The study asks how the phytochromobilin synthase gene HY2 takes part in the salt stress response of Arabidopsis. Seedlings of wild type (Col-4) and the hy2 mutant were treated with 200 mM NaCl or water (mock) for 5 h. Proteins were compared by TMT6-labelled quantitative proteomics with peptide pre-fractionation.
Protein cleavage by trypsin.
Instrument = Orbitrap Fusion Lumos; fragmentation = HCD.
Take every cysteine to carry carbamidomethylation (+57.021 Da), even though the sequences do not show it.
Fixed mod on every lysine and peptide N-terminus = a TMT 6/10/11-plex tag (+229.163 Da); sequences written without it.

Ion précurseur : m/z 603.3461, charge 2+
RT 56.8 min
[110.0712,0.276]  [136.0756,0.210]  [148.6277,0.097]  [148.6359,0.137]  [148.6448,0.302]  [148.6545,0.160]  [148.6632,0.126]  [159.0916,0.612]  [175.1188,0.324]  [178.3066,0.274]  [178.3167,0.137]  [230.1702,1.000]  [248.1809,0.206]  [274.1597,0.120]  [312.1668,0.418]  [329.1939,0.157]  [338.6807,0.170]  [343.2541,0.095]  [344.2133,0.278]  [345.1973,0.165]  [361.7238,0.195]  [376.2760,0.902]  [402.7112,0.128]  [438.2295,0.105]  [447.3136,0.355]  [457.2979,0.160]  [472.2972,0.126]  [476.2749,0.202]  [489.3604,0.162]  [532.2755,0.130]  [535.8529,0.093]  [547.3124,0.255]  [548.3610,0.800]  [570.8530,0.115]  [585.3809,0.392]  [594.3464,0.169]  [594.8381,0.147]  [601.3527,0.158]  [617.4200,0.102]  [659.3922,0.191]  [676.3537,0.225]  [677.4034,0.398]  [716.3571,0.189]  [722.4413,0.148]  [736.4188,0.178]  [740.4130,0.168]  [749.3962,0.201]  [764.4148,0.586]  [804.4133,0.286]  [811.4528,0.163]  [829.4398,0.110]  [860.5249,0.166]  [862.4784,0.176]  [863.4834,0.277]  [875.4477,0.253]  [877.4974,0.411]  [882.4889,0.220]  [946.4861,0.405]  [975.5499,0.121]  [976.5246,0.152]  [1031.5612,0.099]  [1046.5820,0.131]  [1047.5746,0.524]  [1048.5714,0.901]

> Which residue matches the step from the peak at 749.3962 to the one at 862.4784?
Gap: 113.0822 | Match: leucine or isoleucine (L/I) | Residue mass: 113.0841

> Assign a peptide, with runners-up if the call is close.
NISGYLPGR
Reliability: firm, 99%

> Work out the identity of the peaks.
imm Y 136.0756; y1 175.1188; tag ion 230.1702; y3-NH3 312.1668; y3 329.1939; b1 344.2133; b2 457.2979; precursor-H2O²⁺ 594.3464; precursor-NH3²⁺ 594.8381; b4 601.3527; a5 736.4188; y7 749.3962; b5 764.4148; y8 862.4784; b6 877.4974